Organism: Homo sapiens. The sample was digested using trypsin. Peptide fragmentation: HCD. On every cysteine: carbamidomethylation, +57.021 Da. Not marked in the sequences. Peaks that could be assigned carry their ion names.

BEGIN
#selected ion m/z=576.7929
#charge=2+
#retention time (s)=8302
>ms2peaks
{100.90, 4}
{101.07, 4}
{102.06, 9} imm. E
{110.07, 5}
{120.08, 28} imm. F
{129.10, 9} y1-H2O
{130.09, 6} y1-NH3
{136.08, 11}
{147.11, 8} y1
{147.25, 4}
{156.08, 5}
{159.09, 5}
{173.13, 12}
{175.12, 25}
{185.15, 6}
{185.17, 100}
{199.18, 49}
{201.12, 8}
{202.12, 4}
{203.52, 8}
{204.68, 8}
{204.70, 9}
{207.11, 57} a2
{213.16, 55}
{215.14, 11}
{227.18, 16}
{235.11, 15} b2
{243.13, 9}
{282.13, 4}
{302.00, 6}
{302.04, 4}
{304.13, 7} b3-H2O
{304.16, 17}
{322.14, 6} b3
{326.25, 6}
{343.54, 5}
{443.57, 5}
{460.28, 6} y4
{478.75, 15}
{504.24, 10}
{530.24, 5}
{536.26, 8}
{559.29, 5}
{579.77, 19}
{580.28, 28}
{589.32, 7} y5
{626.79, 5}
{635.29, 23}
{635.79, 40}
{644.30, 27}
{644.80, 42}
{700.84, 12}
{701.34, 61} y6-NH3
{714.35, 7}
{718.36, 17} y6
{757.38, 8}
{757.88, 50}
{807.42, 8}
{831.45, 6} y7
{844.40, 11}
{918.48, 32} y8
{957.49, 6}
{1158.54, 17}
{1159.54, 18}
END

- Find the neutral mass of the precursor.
  Neutral mass: 1151.571 Da; formula: (m/z − 1.00728) × 2.

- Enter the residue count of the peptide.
  Its length is 10 residues.

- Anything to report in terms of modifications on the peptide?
  Negative.

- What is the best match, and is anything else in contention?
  {"SFSLEEALEK": "99%"}

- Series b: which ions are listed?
  b2 and b3.

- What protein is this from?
  D-glutamate cyclase, mitochondrial (DGLUCY, Q7Z3D6), residues 125 to 134.